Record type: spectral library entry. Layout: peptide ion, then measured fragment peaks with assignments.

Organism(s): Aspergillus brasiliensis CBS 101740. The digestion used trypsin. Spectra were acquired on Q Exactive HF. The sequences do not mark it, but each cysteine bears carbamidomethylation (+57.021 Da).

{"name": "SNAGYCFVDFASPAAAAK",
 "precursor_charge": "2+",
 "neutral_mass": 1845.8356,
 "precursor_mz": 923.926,
 "mass_to_charge": [136.075, 181.371, 184.246, 197.467, 202.082, 265.615, 289.184, 302.569, 308.107, 528.314, 535.161, 593.775, 615.342, 833.449, 948.473, 1047.543, 1194.622, 1354.633, 1895.680],
 "ab": [52, 27, 29, 27, 44, 25, 24, 72, 27, 100, 34, 28, 53, 65, 95, 84, 50, 67, 30],
 "ann": ["imm Y", "", "", "", "b2+", "", "y3+", "", "internal-CF", "y6+", "", "", "y7+", "y9+", "y10+", "y11+", "y12+", "y13+", ""]}
Est. probability: 99%